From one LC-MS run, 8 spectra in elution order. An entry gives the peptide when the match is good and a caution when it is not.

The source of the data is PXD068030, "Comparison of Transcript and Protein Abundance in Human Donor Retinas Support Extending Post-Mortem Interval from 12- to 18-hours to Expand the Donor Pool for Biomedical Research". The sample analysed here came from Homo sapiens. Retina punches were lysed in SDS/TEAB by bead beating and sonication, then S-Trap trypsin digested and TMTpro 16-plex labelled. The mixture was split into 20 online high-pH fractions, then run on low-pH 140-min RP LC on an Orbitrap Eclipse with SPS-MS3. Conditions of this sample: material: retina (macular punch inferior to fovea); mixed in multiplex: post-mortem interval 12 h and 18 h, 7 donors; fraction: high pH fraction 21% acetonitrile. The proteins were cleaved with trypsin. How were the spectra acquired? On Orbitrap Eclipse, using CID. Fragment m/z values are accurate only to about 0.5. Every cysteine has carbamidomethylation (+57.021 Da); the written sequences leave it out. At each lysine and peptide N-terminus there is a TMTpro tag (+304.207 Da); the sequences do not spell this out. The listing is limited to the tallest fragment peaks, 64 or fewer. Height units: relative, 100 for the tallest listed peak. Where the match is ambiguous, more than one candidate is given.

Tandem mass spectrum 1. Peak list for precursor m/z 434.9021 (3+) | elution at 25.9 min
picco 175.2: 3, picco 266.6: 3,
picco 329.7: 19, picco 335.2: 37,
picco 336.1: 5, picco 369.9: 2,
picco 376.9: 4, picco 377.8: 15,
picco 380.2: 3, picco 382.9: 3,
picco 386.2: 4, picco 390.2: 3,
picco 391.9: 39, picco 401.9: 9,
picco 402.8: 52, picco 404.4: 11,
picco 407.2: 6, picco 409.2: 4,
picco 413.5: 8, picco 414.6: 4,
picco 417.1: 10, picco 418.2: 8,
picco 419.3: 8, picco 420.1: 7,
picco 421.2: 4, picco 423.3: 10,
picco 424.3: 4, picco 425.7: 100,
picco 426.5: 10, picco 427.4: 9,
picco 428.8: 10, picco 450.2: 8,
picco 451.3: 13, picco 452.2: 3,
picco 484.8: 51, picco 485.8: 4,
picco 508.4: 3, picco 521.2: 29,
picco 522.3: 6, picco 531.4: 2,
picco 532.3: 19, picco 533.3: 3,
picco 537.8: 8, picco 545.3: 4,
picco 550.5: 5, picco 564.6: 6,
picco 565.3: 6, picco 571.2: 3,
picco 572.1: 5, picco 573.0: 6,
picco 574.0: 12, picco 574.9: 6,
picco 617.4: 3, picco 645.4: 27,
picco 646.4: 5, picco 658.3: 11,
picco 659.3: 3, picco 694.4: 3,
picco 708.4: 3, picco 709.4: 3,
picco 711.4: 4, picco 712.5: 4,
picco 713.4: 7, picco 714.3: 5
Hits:
- VQIHAN[Deamidated]CR (secure)
Precursor mass error: +0.7 ppm
Protein: Cilia- and flagella-associated protein 20 (CFAP20, Q9Y6A4)
Protein positions: 154-161
Peak annotations:
175.2 y_1+
329.7 y_5++
335.2 y_2+
386.2 y_6++
391.9 b_4++
404.4 b_1+
450.2 y_3+
484.8 b_6++
521.2 y_4+
522.3 y_4+ iso1
532.3 b_2+
533.3 b_2+ iso1
617.4 a_3+
645.4 b_3+
646.4 b_3+ iso1
658.3 y_5+
659.3 y_5+ iso1

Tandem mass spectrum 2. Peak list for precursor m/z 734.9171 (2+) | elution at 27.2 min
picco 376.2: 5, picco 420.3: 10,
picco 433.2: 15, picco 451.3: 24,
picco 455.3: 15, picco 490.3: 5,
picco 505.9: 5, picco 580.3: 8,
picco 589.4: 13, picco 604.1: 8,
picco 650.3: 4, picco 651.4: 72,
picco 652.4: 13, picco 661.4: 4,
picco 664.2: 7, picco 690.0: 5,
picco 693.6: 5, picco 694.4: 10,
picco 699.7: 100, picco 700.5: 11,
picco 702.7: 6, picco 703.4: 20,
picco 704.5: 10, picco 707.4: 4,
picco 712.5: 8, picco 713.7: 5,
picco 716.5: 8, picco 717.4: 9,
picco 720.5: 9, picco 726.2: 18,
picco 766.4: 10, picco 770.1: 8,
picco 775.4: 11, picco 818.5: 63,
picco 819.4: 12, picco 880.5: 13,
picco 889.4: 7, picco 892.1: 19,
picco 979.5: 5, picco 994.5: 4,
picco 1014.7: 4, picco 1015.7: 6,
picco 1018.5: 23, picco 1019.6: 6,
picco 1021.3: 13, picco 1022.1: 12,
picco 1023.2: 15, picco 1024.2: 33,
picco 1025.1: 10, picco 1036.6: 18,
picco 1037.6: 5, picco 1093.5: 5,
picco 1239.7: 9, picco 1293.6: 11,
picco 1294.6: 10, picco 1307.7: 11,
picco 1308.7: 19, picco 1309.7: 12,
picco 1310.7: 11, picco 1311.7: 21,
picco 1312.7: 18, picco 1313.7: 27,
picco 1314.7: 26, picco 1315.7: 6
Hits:
- QGVNN[Deamidated]AEK (secure)
Precursor mass error: +1.2 ppm
Protein: Glutaminase kidney isoform, mitochondrial (GLS, O94925)
Protein positions: 347-354
Peak annotations:
433.2 b_1+
451.3 y_1+
490.3 b_2+
580.3 y_2+
589.4 b_3+
651.4 y_3+
652.4 y_3+ iso1
703.4 b_4+
704.5 b_4+ iso1
726.2 precursor-H2O++
766.4 y_4+
818.5 b_5+
819.4 b_5+ iso1
880.5 y_5+
889.4 b_6+
979.5 y_6+
1018.5 b_7+
1036.6 y_7+
1037.6 y_7+ iso1

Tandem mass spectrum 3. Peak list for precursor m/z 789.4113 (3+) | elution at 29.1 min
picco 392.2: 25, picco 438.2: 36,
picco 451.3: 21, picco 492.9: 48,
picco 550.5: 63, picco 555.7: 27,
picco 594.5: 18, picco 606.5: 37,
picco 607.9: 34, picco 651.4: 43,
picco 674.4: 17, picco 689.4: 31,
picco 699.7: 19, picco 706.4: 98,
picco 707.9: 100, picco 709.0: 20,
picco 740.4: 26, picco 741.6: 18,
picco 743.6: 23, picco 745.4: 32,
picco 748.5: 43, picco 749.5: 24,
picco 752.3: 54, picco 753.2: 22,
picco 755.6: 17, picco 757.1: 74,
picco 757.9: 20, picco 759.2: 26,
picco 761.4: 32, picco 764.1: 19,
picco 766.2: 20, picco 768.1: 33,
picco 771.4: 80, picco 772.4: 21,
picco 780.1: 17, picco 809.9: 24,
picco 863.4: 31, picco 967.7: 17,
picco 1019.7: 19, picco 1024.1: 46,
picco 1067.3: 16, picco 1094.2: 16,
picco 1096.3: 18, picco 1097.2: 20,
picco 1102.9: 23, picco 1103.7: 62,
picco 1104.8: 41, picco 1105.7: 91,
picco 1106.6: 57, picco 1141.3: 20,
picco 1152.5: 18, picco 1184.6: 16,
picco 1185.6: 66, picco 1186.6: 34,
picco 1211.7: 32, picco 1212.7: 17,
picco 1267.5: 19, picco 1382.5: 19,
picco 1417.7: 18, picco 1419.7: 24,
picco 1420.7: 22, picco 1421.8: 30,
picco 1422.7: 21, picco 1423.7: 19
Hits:
- QAEN[Deamidated]DSSN[Deamidated]DDKTK (probable)
- Q[Deamidated]AENDSSN[Deamidated]DDKTK (outside chance)
Localization is not certain.
Precursor mass error: +2.3 ppm
Protein: Serrate RNA effector molecule homolog (SRRT, Q9BXP5)
Protein positions: 314-326
Peak annotations for the leading candidate:
451.3 y_1+
492.9 y_3++
550.5 y_4++
607.9 y_5++
743.6 y_8-H2O++
748.5 b_4+
749.5 b_4+ iso1
752.3 y_8++
809.9 y_9++
863.4 b_5+
967.7 y_12++ or y_3-NH3+
1152.5 b_8+
1267.5 b_9+
1382.5 b_10+

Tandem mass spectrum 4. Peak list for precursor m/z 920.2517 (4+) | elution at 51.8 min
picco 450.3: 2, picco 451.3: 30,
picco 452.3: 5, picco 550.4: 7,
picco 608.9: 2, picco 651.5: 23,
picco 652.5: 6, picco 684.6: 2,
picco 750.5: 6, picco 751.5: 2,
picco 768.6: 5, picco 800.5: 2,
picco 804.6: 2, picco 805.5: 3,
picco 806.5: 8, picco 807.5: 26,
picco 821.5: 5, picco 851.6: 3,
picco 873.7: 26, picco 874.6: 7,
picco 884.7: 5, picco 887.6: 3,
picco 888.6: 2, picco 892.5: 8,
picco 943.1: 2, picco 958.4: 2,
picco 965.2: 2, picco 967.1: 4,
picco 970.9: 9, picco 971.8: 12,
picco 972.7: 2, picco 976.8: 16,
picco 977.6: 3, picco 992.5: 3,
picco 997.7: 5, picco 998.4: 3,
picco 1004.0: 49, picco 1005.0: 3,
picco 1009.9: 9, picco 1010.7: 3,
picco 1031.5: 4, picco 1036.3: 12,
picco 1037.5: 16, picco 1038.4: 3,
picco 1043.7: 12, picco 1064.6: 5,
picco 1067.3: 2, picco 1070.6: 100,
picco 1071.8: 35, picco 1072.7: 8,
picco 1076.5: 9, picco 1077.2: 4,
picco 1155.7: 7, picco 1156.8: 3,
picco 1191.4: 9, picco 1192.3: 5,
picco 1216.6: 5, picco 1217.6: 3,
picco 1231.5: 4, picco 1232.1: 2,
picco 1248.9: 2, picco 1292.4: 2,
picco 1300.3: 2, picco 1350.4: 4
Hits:
- AQGPAASAEEPKPVEAPAAN[Deamidated]SDQTVTVK as its M+1 isotope (favoured)
- AQGPAASAEEPKPVEAPAANSDQ[Deamidated]TVTVK as its M+1 isotope (outside chance)
- AQGPAASAEEPKPVEAPAAN[Deamidated]SDQ[Deamidated]TVTVK (outside chance)
A deamidated peptide is hard to tell from a heavier isotope of the unmodified one.
Protein: Brain acid soluble protein 1 (BASP1, P80723)
Protein positions: 199-226
Peak annotations for the leading candidate:
451.3 y_1+
452.3 y_1+ iso1
550.4 y_2+
651.5 y_3+
652.5 y_3+ iso1
750.5 y_4+
751.5 y_4+ iso1
768.6 y_12++
800.5 b_6+
851.6 y_5+
873.7 b_12++
887.6 b_7+
971.8 b_14++
1036.3 b_15++
1070.6 b_9-NH3+
1155.7 b_18++
1191.4 b_19++
1216.6 b_10+
1217.6 b_10+ iso1
1231.5 y_18++
1292.4 b_21++

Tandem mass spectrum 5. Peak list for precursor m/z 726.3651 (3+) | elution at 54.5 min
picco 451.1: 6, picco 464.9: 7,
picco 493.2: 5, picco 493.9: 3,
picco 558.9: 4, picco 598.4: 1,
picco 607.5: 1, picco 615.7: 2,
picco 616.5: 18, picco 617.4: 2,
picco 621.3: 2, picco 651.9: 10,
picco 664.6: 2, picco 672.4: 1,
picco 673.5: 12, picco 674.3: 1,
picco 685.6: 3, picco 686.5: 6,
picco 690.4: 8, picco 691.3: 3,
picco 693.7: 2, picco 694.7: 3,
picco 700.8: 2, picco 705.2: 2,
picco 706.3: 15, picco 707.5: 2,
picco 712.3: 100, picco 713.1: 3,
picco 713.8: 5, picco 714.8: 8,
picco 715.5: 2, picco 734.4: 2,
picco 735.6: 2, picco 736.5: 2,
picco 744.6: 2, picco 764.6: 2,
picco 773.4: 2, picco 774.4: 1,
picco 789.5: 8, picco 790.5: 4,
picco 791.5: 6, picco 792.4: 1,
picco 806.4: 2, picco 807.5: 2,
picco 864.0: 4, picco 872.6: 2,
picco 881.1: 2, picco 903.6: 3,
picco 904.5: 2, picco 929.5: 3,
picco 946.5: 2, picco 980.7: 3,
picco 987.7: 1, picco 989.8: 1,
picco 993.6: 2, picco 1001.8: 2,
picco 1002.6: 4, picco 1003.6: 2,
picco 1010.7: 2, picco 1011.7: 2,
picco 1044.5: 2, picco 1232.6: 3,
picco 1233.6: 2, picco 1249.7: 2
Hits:
- MGAGLGHGMDR[Deamidated]VGSEIER (probable)
Precursor mass error: +2.1 ppm
Protein: Heterogeneous nuclear ribonucleoprotein M (HNRNPM, P52272)
Protein positions: 419-436
Peak annotations:
558.9 b_9++
616.5 b_10++ or y_11-H2O++
673.5 y_6-NH3+
690.4 y_6+
691.3 y_6+ iso1
706.3 a_5+
744.6 b_12++
789.5 y_7+
790.5 y_7+ iso1
791.5 b_6+
792.4 b_6+ iso1
946.5 y_8+
1249.7 y_11+

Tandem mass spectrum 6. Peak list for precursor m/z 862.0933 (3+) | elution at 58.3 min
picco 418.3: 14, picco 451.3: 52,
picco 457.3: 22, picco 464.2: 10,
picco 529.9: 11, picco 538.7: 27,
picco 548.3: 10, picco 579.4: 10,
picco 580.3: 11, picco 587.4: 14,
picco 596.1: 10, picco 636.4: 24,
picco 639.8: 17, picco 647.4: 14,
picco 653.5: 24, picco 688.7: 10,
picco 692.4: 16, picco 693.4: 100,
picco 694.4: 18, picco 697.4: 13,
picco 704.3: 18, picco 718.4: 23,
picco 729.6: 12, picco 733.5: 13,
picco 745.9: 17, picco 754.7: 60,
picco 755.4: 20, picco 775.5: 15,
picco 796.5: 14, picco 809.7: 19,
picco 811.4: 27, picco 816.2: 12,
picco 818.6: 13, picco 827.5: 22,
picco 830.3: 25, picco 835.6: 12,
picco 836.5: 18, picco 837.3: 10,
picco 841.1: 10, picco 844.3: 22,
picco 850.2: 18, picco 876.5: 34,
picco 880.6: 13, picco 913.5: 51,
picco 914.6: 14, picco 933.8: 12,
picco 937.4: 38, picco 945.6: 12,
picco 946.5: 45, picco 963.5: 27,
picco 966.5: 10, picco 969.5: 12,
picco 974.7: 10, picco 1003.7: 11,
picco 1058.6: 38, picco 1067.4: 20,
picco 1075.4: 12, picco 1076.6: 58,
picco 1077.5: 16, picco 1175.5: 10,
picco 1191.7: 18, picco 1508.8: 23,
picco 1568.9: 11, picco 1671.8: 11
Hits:
- IGGDAGTSLN[Deamidated]SN[Deamidated]DYGYGGQK (probable)
Precursor mass error: -0.2 ppm
Protein: Far upstream element-binding protein 1 (FUBP1, Q96AE4)
Protein positions: 45-64
Peak annotations:
418.3 b_1+
451.3 y_1+
457.3 b_2-H2O+ or y_6++
579.4 y_2+
636.4 y_3+
639.8 b_11++
647.4 b_4+
693.4 y_4+
694.4 y_4+ iso1
697.4 y_10++ or b_12++
718.4 b_5+
745.9 b_13-H2O++ or y_11-H2O++
754.7 y_11++ or b_13++
775.5 b_6+
811.4 y_12++
827.5 b_14-H2O++
836.5 b_14++
876.5 b_7+
913.5 y_6+
914.6 y_6+ iso1
933.8 y_15++
937.4 b_16-H2O++
946.5 b_16++
963.5 b_8+
969.5 y_16++
1003.7 b_18++
1067.4 b_19++
1076.6 y_7+
1077.5 y_7+ iso1
1191.7 b_10+ or y_8+
1508.8 y_11+ or b_13+
1671.8 b_14+

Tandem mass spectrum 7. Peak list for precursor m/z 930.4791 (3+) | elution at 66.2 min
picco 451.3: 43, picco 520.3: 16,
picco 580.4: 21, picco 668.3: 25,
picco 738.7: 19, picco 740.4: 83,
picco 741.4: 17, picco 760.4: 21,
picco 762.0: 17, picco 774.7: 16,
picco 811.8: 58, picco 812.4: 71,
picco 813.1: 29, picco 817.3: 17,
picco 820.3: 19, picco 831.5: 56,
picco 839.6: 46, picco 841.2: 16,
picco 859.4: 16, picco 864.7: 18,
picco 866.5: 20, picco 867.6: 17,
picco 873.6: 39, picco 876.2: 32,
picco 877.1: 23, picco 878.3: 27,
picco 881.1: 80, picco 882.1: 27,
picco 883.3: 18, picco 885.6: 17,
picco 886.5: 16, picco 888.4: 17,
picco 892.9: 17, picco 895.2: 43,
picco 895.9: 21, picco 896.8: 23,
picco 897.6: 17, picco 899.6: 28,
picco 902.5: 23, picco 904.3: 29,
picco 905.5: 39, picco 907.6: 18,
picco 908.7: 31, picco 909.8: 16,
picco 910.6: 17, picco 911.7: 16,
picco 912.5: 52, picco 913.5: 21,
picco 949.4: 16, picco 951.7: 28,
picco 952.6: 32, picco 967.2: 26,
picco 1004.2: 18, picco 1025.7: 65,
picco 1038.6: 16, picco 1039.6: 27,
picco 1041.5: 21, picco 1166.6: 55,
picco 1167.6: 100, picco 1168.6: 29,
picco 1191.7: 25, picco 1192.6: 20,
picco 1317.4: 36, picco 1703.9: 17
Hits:
- M[Oxidation]TANSVLEPGN[Deamidated]SEVSLVCEK (favoured)
Peak annotations:
451.3 y_1+
520.3 y_6++
580.4 y_2+
740.4 y_3+
741.4 y_3+ iso1
762.0 b_12++
812.4 y_12++
839.6 y_4+
876.2 b_14++
910.6 b_15-H2O++
952.6 y_5+
967.2 b_16-H2O++
1025.7 b_17++
1039.6 y_6+
1166.6 b_8+

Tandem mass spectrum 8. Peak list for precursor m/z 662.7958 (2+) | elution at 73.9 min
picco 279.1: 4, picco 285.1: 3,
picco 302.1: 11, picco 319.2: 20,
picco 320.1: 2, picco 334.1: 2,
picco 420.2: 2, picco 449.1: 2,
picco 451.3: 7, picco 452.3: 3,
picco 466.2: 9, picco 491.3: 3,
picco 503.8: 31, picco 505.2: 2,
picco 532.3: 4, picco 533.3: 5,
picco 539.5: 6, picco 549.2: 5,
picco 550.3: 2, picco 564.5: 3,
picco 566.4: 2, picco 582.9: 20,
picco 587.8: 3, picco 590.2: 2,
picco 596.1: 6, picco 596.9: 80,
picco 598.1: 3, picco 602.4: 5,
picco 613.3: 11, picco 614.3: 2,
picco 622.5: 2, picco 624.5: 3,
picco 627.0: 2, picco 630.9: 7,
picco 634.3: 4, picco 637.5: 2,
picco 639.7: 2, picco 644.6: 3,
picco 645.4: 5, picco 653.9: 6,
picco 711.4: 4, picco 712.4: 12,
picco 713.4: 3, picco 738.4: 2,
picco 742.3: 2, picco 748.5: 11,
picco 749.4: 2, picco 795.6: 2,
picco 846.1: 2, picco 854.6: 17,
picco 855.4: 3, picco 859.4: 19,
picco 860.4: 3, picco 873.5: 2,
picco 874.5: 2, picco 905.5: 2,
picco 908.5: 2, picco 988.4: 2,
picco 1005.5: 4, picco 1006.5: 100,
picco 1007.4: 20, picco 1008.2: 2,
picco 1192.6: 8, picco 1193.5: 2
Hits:
- DYEFM[Oxidation]WN (secure)
Precursor mass error: +0.3 ppm
Protein: Creatine kinase B-type (CKB, P12277)
Protein positions: 268-274
Peak annotations:
302.1 y_2-NH3+
319.2 y_2+
420.2 b_1+
449.1 y_3-NH3+
466.2 y_3+
613.3 y_4+
614.3 y_4+ iso1
653.9 precursor-H2O++
712.4 b_3+
713.4 b_3+ iso1
742.3 y_5+
859.4 b_4+
860.4 b_4+ iso1
905.5 y_6+
988.4 b_5-H2O+
1006.5 b_5+
1007.4 b_5+ iso1
1192.6 b_6+
1193.5 b_6+ iso1